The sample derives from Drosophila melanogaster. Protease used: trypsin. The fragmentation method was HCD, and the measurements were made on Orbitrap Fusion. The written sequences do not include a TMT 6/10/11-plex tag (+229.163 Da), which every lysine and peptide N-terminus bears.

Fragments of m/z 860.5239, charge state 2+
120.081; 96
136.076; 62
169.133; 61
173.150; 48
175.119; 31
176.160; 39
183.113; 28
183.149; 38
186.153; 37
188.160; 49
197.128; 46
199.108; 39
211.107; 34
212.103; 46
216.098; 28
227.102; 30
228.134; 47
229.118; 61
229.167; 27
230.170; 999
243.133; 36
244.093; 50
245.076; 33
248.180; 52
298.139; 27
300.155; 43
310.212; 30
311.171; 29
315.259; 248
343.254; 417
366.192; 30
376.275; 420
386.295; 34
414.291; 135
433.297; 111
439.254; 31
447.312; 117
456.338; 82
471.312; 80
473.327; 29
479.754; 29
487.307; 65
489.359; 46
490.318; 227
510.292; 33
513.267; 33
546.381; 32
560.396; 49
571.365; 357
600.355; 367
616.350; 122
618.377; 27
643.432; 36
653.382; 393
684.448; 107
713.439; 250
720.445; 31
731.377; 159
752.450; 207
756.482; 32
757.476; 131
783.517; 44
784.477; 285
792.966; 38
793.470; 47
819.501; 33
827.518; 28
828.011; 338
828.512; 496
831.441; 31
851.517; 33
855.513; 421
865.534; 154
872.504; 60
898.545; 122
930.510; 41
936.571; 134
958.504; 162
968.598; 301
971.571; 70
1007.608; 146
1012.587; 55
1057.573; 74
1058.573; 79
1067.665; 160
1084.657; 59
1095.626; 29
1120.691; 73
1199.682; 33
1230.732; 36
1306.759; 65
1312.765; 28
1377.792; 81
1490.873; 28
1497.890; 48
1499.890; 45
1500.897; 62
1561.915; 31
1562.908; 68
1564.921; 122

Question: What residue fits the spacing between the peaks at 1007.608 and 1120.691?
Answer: Between the peaks lies a gap of 113.083, matching leucine or isoleucine (L/I), for which the residue mass is 113.084.

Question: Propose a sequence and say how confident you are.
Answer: LAGELAALVYGGK
Match confidence: confident
Alternatives: none found

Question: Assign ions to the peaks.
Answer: 230.170 (tag ion), 855.513 (b7), 376.275 (y1), 343.254 (b1), 653.382 (y4), 600.355 (b4), 968.598 (b8), 784.477 (b6), 713.439 (b5), 315.259 (a1), 490.318 (y3), 752.450 (y5), 1067.665 (b9), 865.534 (y6), 1007.608 (y8), 414.291 (b2), 936.571 (y7), 433.297 (y2), 1377.792 (y12), 471.312 (b3), 1120.691 (y9), 1306.759 (y11), 136.076 (imm. Y), 300.155 (internal-GEL), 1230.732 (b10), 243.133 (internal-EL), 386.295 (a2), 851.517 (precursor-H2O 2+), 756.482 (a6), 827.518 (a7)

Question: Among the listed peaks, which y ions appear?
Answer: y1, y2, y3, y4, y5, y6, y7, y8, y9, y11 and y12.

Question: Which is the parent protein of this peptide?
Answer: Carboxypeptidase (Dmel\CG31823, Q8IP31), residues 230 to 242.

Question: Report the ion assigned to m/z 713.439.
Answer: Ion: b5. m/z: 713.439. Corresponds to the first 5 residues (LAGEL), charge 1+.

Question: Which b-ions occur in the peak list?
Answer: b1, b2, b3, b4, b5, b6, b7, b8, b9 and b10.